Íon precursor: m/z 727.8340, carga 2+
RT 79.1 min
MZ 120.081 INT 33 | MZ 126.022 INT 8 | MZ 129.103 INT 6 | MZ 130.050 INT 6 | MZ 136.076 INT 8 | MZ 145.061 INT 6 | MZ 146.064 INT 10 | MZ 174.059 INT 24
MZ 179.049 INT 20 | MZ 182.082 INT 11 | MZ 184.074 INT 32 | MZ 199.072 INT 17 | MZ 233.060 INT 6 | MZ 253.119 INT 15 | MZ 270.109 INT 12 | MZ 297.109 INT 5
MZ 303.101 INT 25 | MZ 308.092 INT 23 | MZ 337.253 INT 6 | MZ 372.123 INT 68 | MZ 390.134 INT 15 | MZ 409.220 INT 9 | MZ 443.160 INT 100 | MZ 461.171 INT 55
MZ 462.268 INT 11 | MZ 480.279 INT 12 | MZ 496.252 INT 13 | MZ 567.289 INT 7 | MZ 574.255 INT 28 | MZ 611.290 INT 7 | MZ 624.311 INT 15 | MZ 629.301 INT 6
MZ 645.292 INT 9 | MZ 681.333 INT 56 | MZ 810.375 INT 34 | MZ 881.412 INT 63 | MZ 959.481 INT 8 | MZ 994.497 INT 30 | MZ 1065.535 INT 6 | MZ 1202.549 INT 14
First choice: (ac)-MESAIAEGGASRFS
Certainty: confident
Formula: C60H95N17O23S; Calculated mass: 1453.6507 Da; Precursor error: +1.9 ppm; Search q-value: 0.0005; Precursor neutral mass: 1453.653 Da; Order taken from the database: F13-S14
Fragment annotation:
MZ 120.081 INT 33 [imm. F] | MZ 126.022 INT 8 [unknown] | MZ 129.103 INT 6 [unknown] | MZ 130.050 INT 6 [unknown] | MZ 136.076 INT 8 [unknown] | MZ 145.061 INT 6 [unknown] | MZ 146.064 INT 10 [a1] | MZ 174.059 INT 24 [b1]
MZ 179.049 INT 20 [unknown] | MZ 182.082 INT 11 [unknown] | MZ 184.074 INT 32 [unknown] | MZ 199.072 INT 17 [unknown] | MZ 233.060 INT 6 [unknown] | MZ 253.119 INT 15 [y2] | MZ 270.109 INT 12 [unknown] | MZ 297.109 INT 5 [unknown]
MZ 303.101 INT 25 [b2] | MZ 308.092 INT 23 [unknown] | MZ 337.253 INT 6 [unknown] | MZ 372.123 INT 68 [b3-18] | MZ 390.134 INT 15 [b3] | MZ 409.220 INT 9 [y3] | MZ 443.160 INT 100 [b4-18] | MZ 461.171 INT 55 [b4]
MZ 462.268 INT 11 [unknown] | MZ 480.279 INT 12 [unknown] | MZ 496.252 INT 13 [y4] | MZ 567.289 INT 7 [y5] | MZ 574.255 INT 28 [b5] | MZ 611.290 INT 7 [unknown] | MZ 624.311 INT 15 [y6] | MZ 629.301 INT 6 [unknown]
MZ 645.292 INT 9 [b6] | MZ 681.333 INT 56 [y7] | MZ 810.375 INT 34 [y8] | MZ 881.412 INT 63 [y9] | MZ 959.481 INT 8 [unknown] | MZ 994.497 INT 30 [y10] | MZ 1065.535 INT 6 [y11] | MZ 1202.549 INT 14 [b12]

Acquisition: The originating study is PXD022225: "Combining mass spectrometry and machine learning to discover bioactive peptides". Sample organism: Mus musculus. The sample: material: liver; strain: C57BL/KS; genotype: Lepr db/+; health: lean control; time: age 15 weeks. Enzyme: none (no digestion step). Fragmentation technique: HCD.